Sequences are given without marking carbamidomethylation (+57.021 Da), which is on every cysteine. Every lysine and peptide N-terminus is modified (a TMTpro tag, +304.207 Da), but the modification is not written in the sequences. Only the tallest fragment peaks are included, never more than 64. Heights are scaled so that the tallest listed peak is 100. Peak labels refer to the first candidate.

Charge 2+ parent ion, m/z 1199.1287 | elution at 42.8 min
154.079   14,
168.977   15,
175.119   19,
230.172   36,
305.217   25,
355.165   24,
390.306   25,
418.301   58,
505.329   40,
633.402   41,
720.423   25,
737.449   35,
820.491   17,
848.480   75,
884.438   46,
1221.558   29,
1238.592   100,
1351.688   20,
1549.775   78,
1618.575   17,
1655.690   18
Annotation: 175.119 is y1, 884.438 is y8, 1238.592 is y11, 1351.688 is y12, 1549.775 is y14, 418.301 is b1, 505.329 is b2, 720.423 is b4, 848.480 is b5, 1221.558 is y11-NH3, 390.306 is a1, 820.491 is a5, 355.165 is int. PQE, 305.217 is cleaved tag
Hits:
1. LSQSQPTLPQESAVSFSMR (fairly confident)
Precursor error: +4.1 ppm
Backbone bonds with an ion: 8 of 18
Source protein: A-kinase anchor protein SPHKAP (Sphkap, Q6NSW3)
Residues: 404-422
Taxon: Mus musculus

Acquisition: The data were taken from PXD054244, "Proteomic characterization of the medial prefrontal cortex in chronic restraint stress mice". Derived from Mus musculus. The sample: material: medial prefrontal cortex. The digestion used trypsin. Instrument | Orbitrap Fusion Lumos.